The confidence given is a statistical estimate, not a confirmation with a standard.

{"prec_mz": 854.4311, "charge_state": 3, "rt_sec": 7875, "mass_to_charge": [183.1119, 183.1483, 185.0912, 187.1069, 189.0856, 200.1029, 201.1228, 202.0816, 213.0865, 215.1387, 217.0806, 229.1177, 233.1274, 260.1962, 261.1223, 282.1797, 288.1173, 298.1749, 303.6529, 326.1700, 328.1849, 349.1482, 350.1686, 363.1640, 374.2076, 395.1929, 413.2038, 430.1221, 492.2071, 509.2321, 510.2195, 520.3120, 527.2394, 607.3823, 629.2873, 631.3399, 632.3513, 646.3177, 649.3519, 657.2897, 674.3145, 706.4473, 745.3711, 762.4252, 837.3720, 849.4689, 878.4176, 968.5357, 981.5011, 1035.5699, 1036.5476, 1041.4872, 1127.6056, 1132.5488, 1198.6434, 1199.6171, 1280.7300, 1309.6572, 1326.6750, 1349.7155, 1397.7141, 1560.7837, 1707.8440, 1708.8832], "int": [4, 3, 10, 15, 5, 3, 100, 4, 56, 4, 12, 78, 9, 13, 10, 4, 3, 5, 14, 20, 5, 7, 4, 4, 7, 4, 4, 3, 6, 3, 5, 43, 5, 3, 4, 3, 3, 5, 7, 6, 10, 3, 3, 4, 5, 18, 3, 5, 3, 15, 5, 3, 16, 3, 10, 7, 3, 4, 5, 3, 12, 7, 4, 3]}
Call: DLVPDLSNFYAQYK(+58.01)SIEPYLK (more likely than not)
Observed mass: 2560.271 Da
Annotated peaks: 260.1962 y2, 520.3120 y4, 649.3519 y5, 762.4252 y6, 849.4689 y7, 1035.5699 y8, 1198.6434 y9, 1326.6750 y10, 1397.7141 y11, 1560.7837 y12, 1707.8440 y13, 745.3711 y18^3, 229.1177 b2, 328.1849 b3, 631.3399 y5-H2O, 1309.6572 y10-NH3, 201.1228 a2, 185.0912 internal PD-CO, 200.1029 internal AQ, 202.0816 internal SN, 213.0865 internal PD, 233.1274 internal PY-CO, 261.1223 internal PY, 326.1700 internal PDL, 349.1482 internal SNF, 350.1686 internal YK(+58.01), 363.1640 internal YAQ, 374.2076 internal PYL, 413.2038 internal PDLS, 527.2394 internal PDLSN, 674.3145 internal PDLSNF

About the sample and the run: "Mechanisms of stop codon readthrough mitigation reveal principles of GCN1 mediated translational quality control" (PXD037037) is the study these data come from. Species in the dataset: Caenorhabditis elegans and Homo sapiens. The sample was digested using trypsin. Acquisition details: instrument Q Exactive HF, fragmentation HCD.